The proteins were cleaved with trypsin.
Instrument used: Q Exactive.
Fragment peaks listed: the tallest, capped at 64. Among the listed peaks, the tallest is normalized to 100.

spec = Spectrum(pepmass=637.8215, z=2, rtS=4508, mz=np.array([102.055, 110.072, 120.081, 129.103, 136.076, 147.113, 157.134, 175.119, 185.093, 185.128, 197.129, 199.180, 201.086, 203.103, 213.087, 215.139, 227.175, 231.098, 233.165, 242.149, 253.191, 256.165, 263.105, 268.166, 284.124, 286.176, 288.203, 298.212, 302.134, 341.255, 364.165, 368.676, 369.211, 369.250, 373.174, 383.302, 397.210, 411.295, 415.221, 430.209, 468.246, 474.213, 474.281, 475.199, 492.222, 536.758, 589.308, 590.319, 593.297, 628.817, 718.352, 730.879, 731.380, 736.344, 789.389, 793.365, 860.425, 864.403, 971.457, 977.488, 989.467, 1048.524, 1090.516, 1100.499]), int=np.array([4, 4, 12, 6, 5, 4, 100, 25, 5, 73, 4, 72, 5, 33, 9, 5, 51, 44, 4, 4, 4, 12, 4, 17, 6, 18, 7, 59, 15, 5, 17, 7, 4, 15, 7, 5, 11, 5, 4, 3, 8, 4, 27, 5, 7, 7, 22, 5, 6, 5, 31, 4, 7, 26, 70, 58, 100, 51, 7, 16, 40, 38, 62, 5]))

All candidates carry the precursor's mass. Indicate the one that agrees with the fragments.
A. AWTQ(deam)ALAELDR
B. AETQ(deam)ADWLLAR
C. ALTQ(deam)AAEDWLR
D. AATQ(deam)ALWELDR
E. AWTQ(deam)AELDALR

C = ALTQ(deam)AAEDWLR.

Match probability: 99%
Annotated peaks: a2 at 157.13; y7 at 860.43; b2 at 185.13; y6 at 789.39; y9 at 1090.52; TQ(deam) internal at 231.10; y8 at 989.47; TQ(deam)-CO internal at 203.10; y5 at 718.35; y3 at 474.28; y1 at 175.12; y4 at 589.31; b3 at 286.18; b3-H2O at 268.17; TQ(deam)A internal at 302.13; b4-H2O at 397.21; TQ(deam)-H2O internal at 213.09; b5-H2O at 468.25; y8-H2O at 971.46; TQ(deam)AA internal at 373.17; y9-H2O++ at 536.76; y2 at 288.20; TQ(deam)A-H2O internal at 284.12; y10-H2O++ at 593.30; parent-H2O++ at 628.82; LT internal at 215.14; Q(deam)A internal at 201.09; LT-H2O internal at 197.13; b4 at 415.22; imm. E at 102.06